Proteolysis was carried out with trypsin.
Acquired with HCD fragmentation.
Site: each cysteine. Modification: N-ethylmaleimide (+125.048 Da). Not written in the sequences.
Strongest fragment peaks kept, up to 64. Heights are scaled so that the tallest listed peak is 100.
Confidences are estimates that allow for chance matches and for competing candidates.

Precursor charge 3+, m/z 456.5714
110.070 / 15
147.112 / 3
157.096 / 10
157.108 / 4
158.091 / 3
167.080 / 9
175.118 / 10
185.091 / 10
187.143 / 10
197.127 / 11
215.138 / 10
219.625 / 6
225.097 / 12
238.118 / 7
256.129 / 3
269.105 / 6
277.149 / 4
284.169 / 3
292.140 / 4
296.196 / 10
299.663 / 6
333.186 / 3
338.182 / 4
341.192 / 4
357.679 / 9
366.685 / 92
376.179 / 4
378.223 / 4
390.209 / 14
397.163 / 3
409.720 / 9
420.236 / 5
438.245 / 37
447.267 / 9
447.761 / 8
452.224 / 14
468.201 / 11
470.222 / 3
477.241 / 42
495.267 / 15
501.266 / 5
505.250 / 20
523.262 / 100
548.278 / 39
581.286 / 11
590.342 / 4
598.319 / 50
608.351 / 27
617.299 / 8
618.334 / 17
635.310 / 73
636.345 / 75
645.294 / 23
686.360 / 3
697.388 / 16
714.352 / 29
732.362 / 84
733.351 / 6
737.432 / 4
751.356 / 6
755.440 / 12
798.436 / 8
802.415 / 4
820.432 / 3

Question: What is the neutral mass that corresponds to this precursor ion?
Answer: Multiplying (m/z − 1.00728) by 3 gives a neutral mass of 1366.692 Da.

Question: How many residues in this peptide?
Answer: 15 residues in total.

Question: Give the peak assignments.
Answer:
ion	m/z
y1 +R	175.118
y3 +SA	333.186
y4 +G	390.209
y5 +S	477.241
y6 +A	548.278
y7 +S	635.310
y8 +P	732.362
y8^2+	366.685
b2 +HS	225.097
b3 +L	338.182
b5 +GG	452.224
b6 +A	523.262
b7 +L	636.345
b9 +PS	820.432
y1-H2O	157.108
y1-NH3	158.091
y7-H2O	617.299
y8-H2O	714.352
y8-H2O^2+	357.679
b6-H2O	505.250
b7-H2O	618.334
b9-H2O	802.415
a6	495.267
a7	608.351
int PS-CO	157.096
int PS-H2O	167.080
int PS	185.091
int PSA-H2O	238.118
int PSA	256.129
imm H	110.070

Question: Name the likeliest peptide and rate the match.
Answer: HSLGGALPSASGSAR
ID confidence: 99%

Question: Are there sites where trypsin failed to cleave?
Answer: No missed sites.

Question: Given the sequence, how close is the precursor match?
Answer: The mass error is -2.2 ppm, as the calculated m/z is 456.5724.